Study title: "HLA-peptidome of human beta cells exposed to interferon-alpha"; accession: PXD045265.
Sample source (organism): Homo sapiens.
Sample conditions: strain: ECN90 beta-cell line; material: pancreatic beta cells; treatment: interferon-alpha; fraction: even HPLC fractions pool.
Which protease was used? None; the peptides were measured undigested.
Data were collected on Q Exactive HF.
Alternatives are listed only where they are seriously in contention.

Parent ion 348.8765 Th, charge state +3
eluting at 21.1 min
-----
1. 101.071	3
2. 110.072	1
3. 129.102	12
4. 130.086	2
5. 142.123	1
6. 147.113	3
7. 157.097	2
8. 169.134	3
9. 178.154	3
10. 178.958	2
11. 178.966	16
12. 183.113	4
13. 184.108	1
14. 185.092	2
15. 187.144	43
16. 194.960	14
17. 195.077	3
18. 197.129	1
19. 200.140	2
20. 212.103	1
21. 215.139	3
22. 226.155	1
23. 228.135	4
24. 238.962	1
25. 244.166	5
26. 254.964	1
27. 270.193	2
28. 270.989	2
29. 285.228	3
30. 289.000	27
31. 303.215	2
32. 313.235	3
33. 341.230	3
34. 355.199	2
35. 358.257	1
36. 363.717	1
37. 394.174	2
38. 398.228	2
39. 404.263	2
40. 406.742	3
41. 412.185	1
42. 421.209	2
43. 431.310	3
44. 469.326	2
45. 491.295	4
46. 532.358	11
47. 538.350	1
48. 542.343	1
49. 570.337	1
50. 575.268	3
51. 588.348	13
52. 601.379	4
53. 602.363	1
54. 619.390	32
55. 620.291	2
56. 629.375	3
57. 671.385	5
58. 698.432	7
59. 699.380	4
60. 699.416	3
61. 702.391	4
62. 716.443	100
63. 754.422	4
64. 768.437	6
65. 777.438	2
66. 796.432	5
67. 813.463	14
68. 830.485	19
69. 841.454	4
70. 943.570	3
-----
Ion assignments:
| m/z | ion |
|---|---|
| 129.102 | y1-H2O |
| 130.086 | y1-NH3 |
| 147.113 | y1 |
| 157.097 | int PS-CO |
| 184.108 | int NP-CO |
| 185.092 | int PS |
| 187.144 | a2 |
| 197.129 | b2-H2O |
| 200.140 | int LN-CO |
| 212.103 | int NP |
| 215.139 | b2 |
| 228.135 | int LN |
| 303.215 | y2 |
| 406.742 | y7-H2O++ |
| 431.310 | y3 |
| 532.358 | y4 |
| 570.337 | int PSTKR |
| 601.379 | y5-H2O |
| 602.363 | y5-NH3 |
| 619.390 | y5 |
| 698.432 | y6-H2O |
| 699.416 | y6-NH3 |
| 716.443 | y6 |
| 813.463 | y7-NH3 |
| 830.485 | y7 |
| 943.570 | y8 |
Candidate: TLNPSTKRK, 0.99
Modified residues: none | Formula: C44H81N15O14 | Error: -1.0 ppm | Intensity explained: 62% | Protein match: Tyrosine-protein kinase BAZ1B (BAZ1B, Q9UIG0) | Organism: Homo sapiens | Observed mass: 1043.608 Da | Residues whose order the peaks leave open: none